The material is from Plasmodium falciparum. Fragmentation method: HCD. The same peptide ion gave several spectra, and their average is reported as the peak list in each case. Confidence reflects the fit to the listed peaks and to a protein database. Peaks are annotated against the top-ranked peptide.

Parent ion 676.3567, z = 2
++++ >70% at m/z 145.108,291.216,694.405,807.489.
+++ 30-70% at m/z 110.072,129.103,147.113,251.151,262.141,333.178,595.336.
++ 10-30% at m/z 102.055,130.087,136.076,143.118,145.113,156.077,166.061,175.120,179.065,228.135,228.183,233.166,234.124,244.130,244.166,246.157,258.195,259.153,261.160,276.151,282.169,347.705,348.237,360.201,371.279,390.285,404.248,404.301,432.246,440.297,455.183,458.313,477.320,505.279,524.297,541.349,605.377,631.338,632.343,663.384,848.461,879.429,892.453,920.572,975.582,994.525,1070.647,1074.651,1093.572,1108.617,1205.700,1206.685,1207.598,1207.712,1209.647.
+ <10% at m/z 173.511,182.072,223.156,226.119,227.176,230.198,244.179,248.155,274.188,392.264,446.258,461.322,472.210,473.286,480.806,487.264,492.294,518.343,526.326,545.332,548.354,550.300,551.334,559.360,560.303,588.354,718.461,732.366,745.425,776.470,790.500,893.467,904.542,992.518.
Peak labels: 175.120 y1 +R, 472.210 y3 +HC[Carbamidomethyl], 732.366 y5 +FI, 879.429 y6 +F, 992.518 y7 +I, 1093.572 y8 +T, 259.153 b1 +[iTRAQ4plex]-N, 360.201 b2 +T, 473.286 b3 +I, 455.183 y3-NH3, 110.072 imm(H), 145.108 tag ion
Candidate peptides: {"[iTRAQ4plex]-NTIFFIHC[Carbamidomethyl]R": "high"}
Modified residues: an iTRAQ 4-plex tag on the N-terminus and carbamidomethylation on C8 | Chemical formula: C59[13C]3H94N17[15N]O14S | Theoretical neutral mass: 1350.6989 Da | Intensity explained: 15% | Residues the ladder does not order: F5-I6, H7-C8